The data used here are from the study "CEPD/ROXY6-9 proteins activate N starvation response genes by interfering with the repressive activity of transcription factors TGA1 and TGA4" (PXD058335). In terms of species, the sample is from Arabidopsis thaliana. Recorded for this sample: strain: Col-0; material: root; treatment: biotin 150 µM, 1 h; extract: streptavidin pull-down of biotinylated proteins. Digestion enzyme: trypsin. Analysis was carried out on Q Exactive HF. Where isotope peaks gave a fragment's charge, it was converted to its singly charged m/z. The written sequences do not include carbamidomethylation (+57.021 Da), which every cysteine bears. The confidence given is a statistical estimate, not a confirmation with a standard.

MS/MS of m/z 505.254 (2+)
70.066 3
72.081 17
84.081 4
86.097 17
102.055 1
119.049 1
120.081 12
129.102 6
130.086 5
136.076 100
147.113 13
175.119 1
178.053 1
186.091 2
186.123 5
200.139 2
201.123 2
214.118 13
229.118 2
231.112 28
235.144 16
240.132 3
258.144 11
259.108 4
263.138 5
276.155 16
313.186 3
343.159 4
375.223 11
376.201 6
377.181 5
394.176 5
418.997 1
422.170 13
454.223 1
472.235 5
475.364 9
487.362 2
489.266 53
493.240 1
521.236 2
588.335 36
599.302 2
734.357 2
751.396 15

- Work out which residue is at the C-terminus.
  Lysine (K).

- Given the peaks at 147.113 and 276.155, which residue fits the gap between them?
  The gap equals 129.042 and corresponds to glutamate (E), which has a residue mass of 129.043.

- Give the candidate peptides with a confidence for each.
  (-17.03)-QFYVNVEK - 99%

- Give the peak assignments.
  imm V = 72.081; imm K-NH3 = 84.081; imm E = 102.055; imm F = 120.081; y1-H2O = 129.102; y1-NH3 = 130.086; imm Y = 136.076; y1 = 147.113; int VN-CO = 186.123; int VE-CO = 201.123; int VN = 214.118; int VE = 229.118; a2 = 231.112; int YV-CO = 235.144; y2-H2O = 258.144; b2 = 259.108; int YV = 263.138; y2 = 276.155; int VNV = 313.186; int NVE = 343.159; y3 = 375.223; y6++ = 376.201; int YVN = 377.181; a3 = 394.176; b3 = 422.170; y4-NH3 = 472.235; y4 = 489.266; a4 = 493.240; b4 = 521.236; y5 = 588.335; y6 = 751.396

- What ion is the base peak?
  The m/z 136.076 peak is imm Y, meaning the immonium ion of tyrosine.

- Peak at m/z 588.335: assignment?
  The peak at m/z 588.335 is assigned to y5, which represents the last 5 residues (VNVEK), charge 1+.

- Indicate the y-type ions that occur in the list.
  y1, y2, y3, y4, y5 and y6.

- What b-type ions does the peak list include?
  b2, b3 and b4.